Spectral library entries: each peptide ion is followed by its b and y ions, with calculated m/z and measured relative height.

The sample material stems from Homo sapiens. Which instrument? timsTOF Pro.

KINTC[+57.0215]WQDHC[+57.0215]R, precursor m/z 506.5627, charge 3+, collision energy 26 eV
242.186   26 <b2>
294.121   69 <y4^2+>
335.150   61 <y2>
451.190   66 <y6^2+>
457.277   50 <b4>
472.209   28 <y3>
531.206   64 <y7^2+>
581.729   28 <y8^2+>
587.235   67 <y4>
617.308   69 <b5>
638.751   100 <y9^2+>
695.293   93 <y10^2+>
715.294   28 <y5>
803.387   10 <b6>
901.373   33 <y6>
931.445   20 <b7>
1046.472   26 <b8>
1061.404   10 <y7>
1162.452   10 <y8>

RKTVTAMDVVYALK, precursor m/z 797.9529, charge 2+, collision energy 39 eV
260.197   65 <y2>
331.234   32 <y3>
494.297   100 <y4>
657.404   29 <b6>
692.434   28 <y6>
788.445   74 <b7>
903.472   61 <b8>
1002.540   33 <b9>
1101.609   56 <b10>
1264.672   26 <b11>

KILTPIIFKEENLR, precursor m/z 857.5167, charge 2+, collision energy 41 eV
355.270   12 <b3>
402.246   55 <y3>
456.318   76 <b4>
531.289   100 <y4>
553.371   59 <b5>
660.331   60 <y5>
779.539   40 <b7>
788.426   35 <y6>
926.607   28 <b8>
935.495   66 <y7>
1048.579   62 <y8>
1258.715   58 <y10>
1359.763   27 <y11>

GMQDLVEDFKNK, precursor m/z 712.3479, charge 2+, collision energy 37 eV
261.156   58 <y2>
317.128   47 <b3>
389.251   40 <y3>
432.155   42 <b4>
536.319   69 <y4>
545.239   60 <b5>
644.307   61 <b6>
651.346   100 <y5>
773.350   78 <b7>
780.389   70 <y6>
879.457   10 <y7>
888.377   32 <b8>
992.541   40 <y8>
1107.568   27 <y9>
1235.627   9 <y10>

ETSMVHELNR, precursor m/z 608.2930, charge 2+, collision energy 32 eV
231.098   6 <b2>
289.162   15 <y2>
318.130   35 <b3>
402.246   24 <y3>
449.170   5 <b4>
531.289   70 <y4>
548.238   15 <b5>
668.347   100 <y5>
685.297   16 <b6>
767.416   17 <y6>
814.340   5 <b7>
898.456   15 <y7>
927.424   12 <b8>
985.488   15 <y8>
1086.536   3 <y9>

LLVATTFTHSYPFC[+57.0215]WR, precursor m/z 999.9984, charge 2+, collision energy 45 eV
227.175   47 <b2>
326.244   69 <b3>
361.198   16 <y2>
397.281   100 <b4>
498.329   39 <b5>
521.229   40 <y3>
599.376   71 <b6>
668.297   51 <y4>
746.445   60 <b7>
765.350   61 <y5>
847.492   64 <b8>
928.413   33 <y6>
984.551   61 <b9>
1015.445   36 <y7>
1071.583   19 <b10>
1152.504   16 <y8>
1234.647   14 <b11>
1253.552   17 <y9>
1400.620   90 <y10>
1478.768   69 <b13>
1501.668   17 <y11>

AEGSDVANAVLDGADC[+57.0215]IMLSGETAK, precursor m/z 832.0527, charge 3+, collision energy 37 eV
201.087   20 <b2>
319.198   17 <y3>
345.140   13 <b4>
418.713   19 <y8^2+>
448.240   17 <y4>
460.167   4 <b5>
475.255   20 <y9^2+>
505.262   16 <y5>
555.270   14 <y10^2+>
559.236   29 <b6>
592.294   100 <y6>
612.784   14 <y11^2+>
630.273   9 <b7>
705.378   39 <y7>
734.326   24 <y14^2+>
744.316   8 <b8>
790.868   16 <y15^2+>
815.353   14 <b9>
836.418   41 <y8>
840.403   9 <y16^2+>
875.921   24 <y17^2+>
914.421   9 <b10>
949.502   20 <y9>
1027.505   17 <b11>
1109.533   12 <y10>
1142.532   10 <b12>
1199.554   4 <b13>
1224.560   10 <y11>
1270.591   19 <b14>
1385.618   8 <b15>
1467.645   4 <y14>
1545.649   9 <b16>

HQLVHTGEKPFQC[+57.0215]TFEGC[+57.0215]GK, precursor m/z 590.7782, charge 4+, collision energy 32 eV
266.125   40 <b2>
308.172   26 <b5^2+>
364.165   19 <y3>
379.209   79 <b3>
387.206   17 <b7^2+>
421.186   85 <y4>
451.728   37 <b8^2+>
478.277   84 <b4>
479.691   23 <y8^2+>
515.775   54 <b9^2+>
550.229   43 <y5>
564.301   36 <b10^2+>
615.336   32 <b5>
637.836   28 <b11^2+>
697.297   100 <y6>
701.865   22 <b12^2+>
716.384   12 <b6>
773.405   38 <b7>
798.345   61 <y7>
822.861   27 <y14^2+>
832.404   28 <b14^2+>
873.385   15 <y15^2+>
902.448   38 <b8>
941.914   19 <y16^2+>
958.376   6 <y8>
1030.543   21 <b9>
1086.434   36 <y9>
1330.555   21 <y11>

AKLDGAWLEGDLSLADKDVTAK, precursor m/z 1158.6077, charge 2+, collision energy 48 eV
418.266   24 <y4>
428.250   67 <b4>
556.309   100 <b6>
661.388   22 <y6>
742.388   22 <b7>
776.415   78 <y7>
855.472   52 <b8>
1160.652   48 <y11>
1332.701   22 <y13>

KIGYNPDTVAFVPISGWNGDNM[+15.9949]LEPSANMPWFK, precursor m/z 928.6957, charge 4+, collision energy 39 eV
147.113   12 <y1>
294.181   44 <y2>
337.187   59 <b6^2+>
394.701   78 <b7^2+>
445.224   97 <b8^2+>
462.271   60 <b4>
494.759   70 <b9^2+>
530.277   74 <b10^2+>
539.263   72 <y9^2+>
576.314   74 <b5>
577.313   12 <y4>
603.811   43 <b11^2+>
653.346   27 <b12^2+>
701.872   99 <b13^2+>
708.354   26 <y5>
788.394   53 <b7>
822.397   12 <y6>
889.441   12 <b8>
933.911   28 <y16^2+>
980.466   100 <y8>
988.510   34 <b9>
1059.547   95 <b10>
1077.519   30 <y9>
1098.978   58 <y19^2+>
1123.547   51 <b21^2+>
1155.520   40 <y20^2+>
1206.561   87 <y10>
1206.615   57 <b11>
1305.684   12 <b12>
1410.171   12 <b26^2+>

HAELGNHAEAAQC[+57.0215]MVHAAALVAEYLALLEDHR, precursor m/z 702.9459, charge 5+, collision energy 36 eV
209.103   45 <b2>
278.627   42 <y4^2+>
312.178   38 <y2>
335.169   33 <y5^2+>
338.146   32 <b3>
380.180   29 <b7^2+>
415.699   88 <b8^2+>
427.205   15 <y3>
451.230   36 <b4>
480.220   12 <b9^2+>
483.772   16 <y8^2+>
508.251   31 <b5>
515.739   45 <b10^2+>
551.257   56 <b11^2+>
556.247   64 <y4>
565.304   31 <y9^2+>
615.286   30 <b12^2+>
622.294   27 <b6>
669.331   98 <y5>
695.302   50 <b13^2+>
759.353   15 <b7>
760.822   22 <b14^2+>
782.416   48 <y6>
810.356   40 <b15^2+>
830.390   7 <b8>
853.453   44 <y7>
877.975   35 <y16^2+>
878.886   22 <b16^2+>
914.404   57 <b17^2+>
946.505   7 <y17^2+>
949.923   73 <b18^2+>
959.433   6 <b9>
966.537   32 <y8>
985.441   100 <b19^2+>
1030.470   6 <b10>
1041.983   7 <b20^2+>
1091.518   19 <b21^2+>
1101.507   33 <b11>
1127.036   17 <b22^2+>
1129.600   30 <y9>
1191.557   22 <b23^2+>
1258.643   21 <y10>
1273.089   19 <b24^2+>
1276.641   6 <y23^2+>
1329.680   6 <y11>
1541.832   6 <y13>

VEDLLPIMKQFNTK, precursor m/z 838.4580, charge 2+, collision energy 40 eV
344.145   27 <b3>
457.229   100 <b4>
509.272   35 <y4>
570.313   48 <b5>
1106.603   32 <y9>
1167.644   29 <b10>
1529.803   27 <b13>